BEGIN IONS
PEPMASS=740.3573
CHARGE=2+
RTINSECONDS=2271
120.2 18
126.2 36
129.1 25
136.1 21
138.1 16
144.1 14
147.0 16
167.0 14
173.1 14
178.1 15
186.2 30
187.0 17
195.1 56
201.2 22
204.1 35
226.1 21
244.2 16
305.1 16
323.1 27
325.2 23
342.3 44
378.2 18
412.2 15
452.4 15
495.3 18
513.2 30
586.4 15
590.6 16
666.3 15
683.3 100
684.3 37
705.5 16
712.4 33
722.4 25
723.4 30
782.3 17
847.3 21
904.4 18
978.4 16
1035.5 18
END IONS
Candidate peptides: {"GHQLQLDYFGACK": 0.50, "other": 0.50}
Measured neutral mass: 1478.700 Da
What each peak is: {"imm F": 120.2, "y1-H2O+": 129.1, "imm Y": 136.1, "y1+": 147.0, "a2+": 167.0, "b2+": 195.1, "b3-H2O+": 305.1, "b3+": 323.1, "y4+": 378.2}

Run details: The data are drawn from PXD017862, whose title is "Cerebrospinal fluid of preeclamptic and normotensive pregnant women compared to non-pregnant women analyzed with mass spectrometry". Origin (species): Homo sapiens. Enzyme used for proteolysis: trypsin. MS/MS on Orbitrap Fusion Lumos, fragmentation by HCD. Fragment masses are of low resolution, good to about 0.5 m/z.